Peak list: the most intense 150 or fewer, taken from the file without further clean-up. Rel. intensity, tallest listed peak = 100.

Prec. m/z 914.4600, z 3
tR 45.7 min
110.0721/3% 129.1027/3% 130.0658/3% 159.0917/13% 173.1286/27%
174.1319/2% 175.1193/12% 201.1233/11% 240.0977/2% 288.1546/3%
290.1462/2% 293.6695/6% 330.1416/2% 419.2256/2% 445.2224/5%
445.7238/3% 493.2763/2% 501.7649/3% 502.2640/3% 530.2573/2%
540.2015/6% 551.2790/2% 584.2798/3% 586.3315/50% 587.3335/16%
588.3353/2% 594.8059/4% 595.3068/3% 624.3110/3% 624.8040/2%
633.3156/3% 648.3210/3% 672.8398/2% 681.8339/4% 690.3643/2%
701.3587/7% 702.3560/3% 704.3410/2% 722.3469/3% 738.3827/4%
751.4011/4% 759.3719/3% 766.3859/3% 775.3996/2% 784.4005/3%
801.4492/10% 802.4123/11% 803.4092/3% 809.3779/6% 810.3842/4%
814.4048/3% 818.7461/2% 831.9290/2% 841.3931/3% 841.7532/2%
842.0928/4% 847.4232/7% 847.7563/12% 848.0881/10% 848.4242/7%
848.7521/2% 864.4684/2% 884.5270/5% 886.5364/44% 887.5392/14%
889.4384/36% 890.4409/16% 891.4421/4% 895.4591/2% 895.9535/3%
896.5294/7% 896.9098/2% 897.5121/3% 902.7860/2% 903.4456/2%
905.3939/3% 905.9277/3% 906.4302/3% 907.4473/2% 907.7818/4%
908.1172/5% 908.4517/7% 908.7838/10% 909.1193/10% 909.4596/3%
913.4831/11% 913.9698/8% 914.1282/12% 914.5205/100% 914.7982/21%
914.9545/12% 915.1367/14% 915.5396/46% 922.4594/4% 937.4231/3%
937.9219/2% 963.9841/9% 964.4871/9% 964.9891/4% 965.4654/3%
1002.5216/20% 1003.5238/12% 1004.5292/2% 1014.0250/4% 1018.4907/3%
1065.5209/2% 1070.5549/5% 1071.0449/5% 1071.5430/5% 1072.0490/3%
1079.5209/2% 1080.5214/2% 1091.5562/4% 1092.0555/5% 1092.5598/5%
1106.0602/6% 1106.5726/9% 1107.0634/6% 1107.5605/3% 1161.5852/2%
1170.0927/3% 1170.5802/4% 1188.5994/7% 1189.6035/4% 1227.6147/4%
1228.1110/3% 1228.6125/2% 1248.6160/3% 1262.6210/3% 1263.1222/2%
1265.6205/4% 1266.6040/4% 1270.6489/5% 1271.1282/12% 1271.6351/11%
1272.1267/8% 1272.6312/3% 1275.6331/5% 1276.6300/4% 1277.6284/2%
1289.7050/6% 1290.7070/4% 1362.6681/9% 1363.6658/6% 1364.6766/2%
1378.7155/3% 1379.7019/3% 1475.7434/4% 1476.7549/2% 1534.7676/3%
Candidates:
1. SISNQANVHQSVISSWLSTDPAKDR with an M+1 precursor - 90%
PTMs: none
Chemical formula: C116H186N36O41
Protein: Nucleoporin Nup43 (NUP43, Q8NFH3)
Residues: 315-339
Species: Homo sapiens
Stretches of unproven order: S1-I2, A6-V8, S11-V12, P21-K23
Fragment ions:
110.0721 imm. H
159.0917 imm. W
173.1286 a2
174.1319 a2 isotope
175.1193 y1
201.1233 b2
288.1546 b3
290.1462 y2
293.6695 y5^2
330.1416 internal SNQ
445.2224 y8^2
445.7238 y8^2 isotope
501.7649 y9^2
502.2640 a5
530.2573 b5
586.3315 y5
587.3335 y5 isotope
588.3353 y5 2nd isotope
594.8059 y10^2
595.3068 y10^2 isotope
624.3110 b12-H2O^2
624.8040 b12-NH3^2
633.3156 b12^2
681.8339 y12^2
701.3587 y6
702.3560 y6 isotope
738.3827 y13^2
784.4005 y7-H2O
802.4123 y7
803.4092 y7 isotope
814.4048 b8
847.4232 y23^3
847.7563 y23^3 isotope
848.0881 y23^3 2nd isotope
848.4242 y23^3 3rd isotope
889.4384 y8
890.4409 y8 isotope
891.4421 y8 2nd isotope
895.4591 y16^2
895.9535 y16^2 isotope
914.1282 precursor^3
963.9841 y17^2
964.4871 y17^2 isotope
964.9891 y17^2 2nd isotope
1002.5216 y9
1003.5238 y9 isotope
1004.5292 y9 2nd isotope
1079.5209 b10
1080.5214 b10 isotope
1106.0602 y20^2
1161.5852 y21-NH3^2
1170.0927 y21^2
1170.5802 y10-H2O
1188.5994 y10
1189.6035 y10 isotope
1265.6205 b12
1275.6331 y11
1276.6300 y11 isotope
1277.6284 y11 2nd isotope
1362.6681 y12
1363.6658 y12 isotope
1364.6766 y12 2nd isotope
1378.7155 b13
1475.7434 y13
1476.7549 y13 isotope
1534.7676 b15-H2O

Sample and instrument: The biological material was derived from Homo sapiens. The fragments were produced by HCD.